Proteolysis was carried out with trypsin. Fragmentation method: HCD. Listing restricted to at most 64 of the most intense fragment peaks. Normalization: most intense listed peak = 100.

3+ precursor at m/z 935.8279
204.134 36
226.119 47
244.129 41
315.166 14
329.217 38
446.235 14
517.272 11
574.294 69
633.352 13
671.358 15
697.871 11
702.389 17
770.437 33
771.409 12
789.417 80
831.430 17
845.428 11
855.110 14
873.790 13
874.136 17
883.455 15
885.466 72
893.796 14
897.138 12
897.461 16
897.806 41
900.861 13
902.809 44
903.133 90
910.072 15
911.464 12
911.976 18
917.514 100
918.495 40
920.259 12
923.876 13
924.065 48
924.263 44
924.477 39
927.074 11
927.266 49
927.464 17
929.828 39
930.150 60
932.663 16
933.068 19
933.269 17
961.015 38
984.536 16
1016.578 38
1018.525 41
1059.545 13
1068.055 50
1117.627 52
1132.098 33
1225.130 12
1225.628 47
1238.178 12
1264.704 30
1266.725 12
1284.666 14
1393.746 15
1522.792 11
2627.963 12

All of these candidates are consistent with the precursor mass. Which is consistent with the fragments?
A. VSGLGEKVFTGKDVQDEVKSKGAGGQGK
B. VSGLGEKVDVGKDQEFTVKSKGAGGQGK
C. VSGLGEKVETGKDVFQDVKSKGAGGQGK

The answer is B. Per candidate, the matched b and y ions number 14 for A, 22 for B and 14 for C.

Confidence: near certain
Peak assignments: [(204.134, "y2"), (446.235, "y5"), (517.272, "y6"), (574.294, "y7"), (702.389, "y8"), (789.417, "y9"), (917.514, "y10"), (1016.578, "y11"), (1117.627, "y12"), (1264.704, "y13"), (1393.746, "y14"), (911.464, "y18++"), (961.015, "y19++"), (1018.525, "y20++"), (1068.055, "y21++"), (1132.098, "y22++"), (1225.130, "y24++"), (873.790, "y26+++"), (902.809, "y27+++"), (244.129, "b3"), (770.437, "b8"), (885.466, "b9"), (984.536, "b10"), (1284.666, "b13"), (315.166, "y3-NH3"), (1059.545, "y21-NH3++"), (226.119, "b3-H2O"), (697.871, "b14-H2O++"), (929.828, "precursor-H2O+++"), (930.150, "precursor-NH3+++"), (329.217, "internal TVK")]